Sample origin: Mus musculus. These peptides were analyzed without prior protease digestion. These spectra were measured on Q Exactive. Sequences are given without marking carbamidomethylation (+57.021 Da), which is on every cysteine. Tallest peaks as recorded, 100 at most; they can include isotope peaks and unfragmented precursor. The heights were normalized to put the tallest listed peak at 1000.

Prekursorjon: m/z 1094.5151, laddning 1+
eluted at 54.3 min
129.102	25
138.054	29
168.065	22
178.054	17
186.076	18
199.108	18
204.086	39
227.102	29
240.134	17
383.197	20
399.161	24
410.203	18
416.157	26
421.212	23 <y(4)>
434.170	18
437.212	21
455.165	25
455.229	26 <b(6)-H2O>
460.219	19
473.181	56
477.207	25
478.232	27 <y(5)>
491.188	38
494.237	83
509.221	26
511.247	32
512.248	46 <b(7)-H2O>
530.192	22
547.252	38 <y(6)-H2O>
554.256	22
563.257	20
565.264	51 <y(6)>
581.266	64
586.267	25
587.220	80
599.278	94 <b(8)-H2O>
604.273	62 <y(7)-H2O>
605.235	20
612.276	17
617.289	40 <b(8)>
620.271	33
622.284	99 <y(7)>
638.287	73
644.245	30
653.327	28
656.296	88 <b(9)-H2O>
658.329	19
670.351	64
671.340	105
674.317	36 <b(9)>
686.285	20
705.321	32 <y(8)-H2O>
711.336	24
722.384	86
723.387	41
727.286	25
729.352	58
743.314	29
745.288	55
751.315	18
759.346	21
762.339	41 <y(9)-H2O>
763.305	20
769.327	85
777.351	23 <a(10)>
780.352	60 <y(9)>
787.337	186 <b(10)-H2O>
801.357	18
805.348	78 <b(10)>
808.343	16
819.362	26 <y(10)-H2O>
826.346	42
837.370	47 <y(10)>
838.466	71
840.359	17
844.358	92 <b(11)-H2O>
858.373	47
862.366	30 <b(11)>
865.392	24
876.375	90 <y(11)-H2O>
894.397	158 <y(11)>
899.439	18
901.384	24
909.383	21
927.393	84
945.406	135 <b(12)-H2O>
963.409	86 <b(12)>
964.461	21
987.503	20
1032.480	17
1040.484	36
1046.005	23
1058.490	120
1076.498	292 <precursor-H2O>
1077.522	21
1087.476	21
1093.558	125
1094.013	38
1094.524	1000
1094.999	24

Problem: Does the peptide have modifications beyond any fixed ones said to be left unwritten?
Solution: No, nothing to report.

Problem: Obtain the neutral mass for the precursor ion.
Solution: 1093.508 Da, which is the difference m/z − 1.00728 multiplied by 1.

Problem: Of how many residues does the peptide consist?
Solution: Peptide length = 13 residues.

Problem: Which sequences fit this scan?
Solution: SLGGGTGSGMGTL
Confidence in the match: 0.99

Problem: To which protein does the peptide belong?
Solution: Tubulin beta-3 chain (Tubb3, Q9ERD7), residues 138 to 150; number of other genes with the same peptide: 7.